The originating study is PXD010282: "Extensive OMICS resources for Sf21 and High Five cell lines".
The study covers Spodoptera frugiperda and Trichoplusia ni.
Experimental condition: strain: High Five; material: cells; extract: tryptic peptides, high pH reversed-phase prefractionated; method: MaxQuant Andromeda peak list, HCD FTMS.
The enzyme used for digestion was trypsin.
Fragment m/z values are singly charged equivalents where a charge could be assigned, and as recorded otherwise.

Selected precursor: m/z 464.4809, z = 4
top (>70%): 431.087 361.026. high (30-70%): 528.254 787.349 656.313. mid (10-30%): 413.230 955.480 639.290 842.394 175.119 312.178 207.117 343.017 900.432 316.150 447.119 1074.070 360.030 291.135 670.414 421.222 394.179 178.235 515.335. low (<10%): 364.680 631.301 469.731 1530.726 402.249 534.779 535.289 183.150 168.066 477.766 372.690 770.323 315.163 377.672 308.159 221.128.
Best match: NPIHN[+0.9840]GHALLMQDTHR
Assignment confidence: 0.80
Other contenders: N[+0.9840]PIHNGHALLMQDTHR - 0.15
Localization is not certain.
Species: Trichoplusia ni
Measured neutral mass: 1853.894 Da
Ions assigned for the first candidate:
mz,ion
175.119,y1
207.117,y3^2
308.159,b3-17
312.178,y2
377.672,b7-17^2
394.179,y6^2
413.230,y3
469.731,b9-17^2
528.254,y4
534.779,b10^2
639.290,y5-17
656.313,y5
770.323,y6-17
787.349,y6
842.394,b8
900.432,y7
955.480,b9
1530.726,y13